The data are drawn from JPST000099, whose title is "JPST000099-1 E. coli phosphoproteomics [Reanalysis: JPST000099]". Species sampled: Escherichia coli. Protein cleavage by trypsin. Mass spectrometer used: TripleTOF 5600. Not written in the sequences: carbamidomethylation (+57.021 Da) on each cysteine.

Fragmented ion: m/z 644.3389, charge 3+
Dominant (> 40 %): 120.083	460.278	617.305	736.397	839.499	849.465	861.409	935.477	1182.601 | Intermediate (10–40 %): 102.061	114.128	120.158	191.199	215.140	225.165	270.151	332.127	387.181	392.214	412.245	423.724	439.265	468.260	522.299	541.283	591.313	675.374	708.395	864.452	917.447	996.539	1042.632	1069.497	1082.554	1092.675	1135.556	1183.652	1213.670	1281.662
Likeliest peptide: [Dimethyl]-ISYISTGGGAFLEFVEGK[Dimethyl]
How sure: 40%
Could also be: none close
Precursor neutral mass: 1929.995 Da
Explained peaks: 460.278 is y4; 736.397 is y6; 849.465 is y7; 996.539 is y8; 591.313 is y11++; 392.214 is b3; 864.452 is b9; 935.477 is b10; 1082.554 is b11; 215.140 is y2-NH3; 675.374 is b6-H2O; 114.128 is a1; 120.083 is imm(F)